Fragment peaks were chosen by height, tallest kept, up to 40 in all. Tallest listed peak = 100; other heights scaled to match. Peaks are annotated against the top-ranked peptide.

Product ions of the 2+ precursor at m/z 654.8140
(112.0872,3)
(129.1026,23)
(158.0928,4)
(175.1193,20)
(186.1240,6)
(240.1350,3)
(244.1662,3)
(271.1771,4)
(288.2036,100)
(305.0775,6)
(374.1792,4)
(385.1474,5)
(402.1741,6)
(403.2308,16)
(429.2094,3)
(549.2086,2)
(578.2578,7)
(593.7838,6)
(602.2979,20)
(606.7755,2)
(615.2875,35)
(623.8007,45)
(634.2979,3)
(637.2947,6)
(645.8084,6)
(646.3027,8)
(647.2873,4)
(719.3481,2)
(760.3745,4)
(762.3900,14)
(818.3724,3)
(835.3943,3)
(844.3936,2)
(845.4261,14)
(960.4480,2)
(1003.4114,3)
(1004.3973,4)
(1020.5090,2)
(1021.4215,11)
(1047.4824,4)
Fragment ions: none
Top candidate: no reliable match
Observed mass: 1307.613 Da

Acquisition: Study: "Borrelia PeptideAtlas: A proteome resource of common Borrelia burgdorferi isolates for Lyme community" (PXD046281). In terms of species, the sample is from Borreliella burgdorferi. Sample details: run type: fraction series; strain: B31-5A4; extract: total proteome, high pH reversed-phase fractionation; fraction: fraction 12.